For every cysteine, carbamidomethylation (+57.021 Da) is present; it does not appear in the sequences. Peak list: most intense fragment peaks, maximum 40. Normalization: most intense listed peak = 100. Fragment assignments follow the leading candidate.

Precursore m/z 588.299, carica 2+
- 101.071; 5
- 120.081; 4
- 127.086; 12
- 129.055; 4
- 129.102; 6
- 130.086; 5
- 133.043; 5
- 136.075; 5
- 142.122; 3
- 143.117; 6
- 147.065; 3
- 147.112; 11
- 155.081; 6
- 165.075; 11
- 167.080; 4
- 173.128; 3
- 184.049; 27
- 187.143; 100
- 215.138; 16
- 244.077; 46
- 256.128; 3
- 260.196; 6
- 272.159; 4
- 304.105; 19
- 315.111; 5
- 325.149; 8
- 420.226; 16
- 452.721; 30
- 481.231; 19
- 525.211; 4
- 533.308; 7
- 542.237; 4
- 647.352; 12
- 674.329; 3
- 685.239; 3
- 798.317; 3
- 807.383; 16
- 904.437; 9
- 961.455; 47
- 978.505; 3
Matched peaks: 187.143 is a2 | 961.455 is y8 | 452.721 is y7++ | 481.231 is y8++ | 420.226 is y3 | 807.383 is y6 | 215.138 is b2 | 127.086 is internal GP-CO | 647.352 is y5 | 147.112 is y1 | 904.437 is y7 | 533.308 is y4 | 155.081 is internal GP | 129.102 is y1-H2O | 260.196 is y2 | 130.086 is y1-NH3 | 315.111 is internal GPC | 133.043 is immonium C(cam) | 272.159 is b3
Putative IDs:
* TIGPCNICLK | 99%
Modifications: only the fixed ones
Formula: C49H86N14O15S2
Calculated monoisotopic mass: 1174.5839 Da
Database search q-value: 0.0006
Species: Dictyostelium discoideum

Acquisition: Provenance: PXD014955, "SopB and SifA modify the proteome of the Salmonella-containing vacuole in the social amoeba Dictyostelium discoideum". Organisms in this study: Dictyostelium discoideum and Salmonella enterica subsp. enterica serovar Typhimurium str. 14028S. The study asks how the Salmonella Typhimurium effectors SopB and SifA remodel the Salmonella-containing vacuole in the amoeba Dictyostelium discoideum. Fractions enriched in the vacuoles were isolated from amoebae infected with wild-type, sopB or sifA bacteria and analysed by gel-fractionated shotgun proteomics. Recorded for this sample: fraction: gel slice 4. Protein cleavage by trypsin. MS instrument: Q Exactive | fragmentation: HCD.